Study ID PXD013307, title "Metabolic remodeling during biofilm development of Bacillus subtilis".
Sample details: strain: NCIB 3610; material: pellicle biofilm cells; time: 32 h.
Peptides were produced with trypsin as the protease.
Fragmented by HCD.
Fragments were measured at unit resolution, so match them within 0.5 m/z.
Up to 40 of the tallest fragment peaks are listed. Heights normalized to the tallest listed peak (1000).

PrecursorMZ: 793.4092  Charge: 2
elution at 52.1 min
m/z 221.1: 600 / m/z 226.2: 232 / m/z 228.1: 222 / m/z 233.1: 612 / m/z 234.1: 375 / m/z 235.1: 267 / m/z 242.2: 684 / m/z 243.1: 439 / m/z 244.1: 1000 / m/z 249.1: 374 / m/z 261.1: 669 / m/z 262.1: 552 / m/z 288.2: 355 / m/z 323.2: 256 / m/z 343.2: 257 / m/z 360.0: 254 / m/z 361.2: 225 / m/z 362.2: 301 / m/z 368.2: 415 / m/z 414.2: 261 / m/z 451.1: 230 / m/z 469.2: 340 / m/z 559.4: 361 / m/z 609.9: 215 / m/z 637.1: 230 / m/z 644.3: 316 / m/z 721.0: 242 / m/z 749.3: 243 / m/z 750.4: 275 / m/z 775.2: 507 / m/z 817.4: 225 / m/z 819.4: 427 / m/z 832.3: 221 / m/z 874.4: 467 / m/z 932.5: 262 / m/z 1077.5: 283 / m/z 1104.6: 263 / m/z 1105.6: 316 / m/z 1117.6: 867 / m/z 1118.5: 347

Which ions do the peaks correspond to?
b2 221.1; y2-H2O 226.2; y2 244.1; y3 343.2; b3 368.2; b4-H2O 451.1; b4 469.2; y11++ 559.4; y12++ 609.9; y8 832.3; y11 1117.6; y11 iso1 1118.5

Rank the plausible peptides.
* YGFTPGMGATFIVPK (0.99)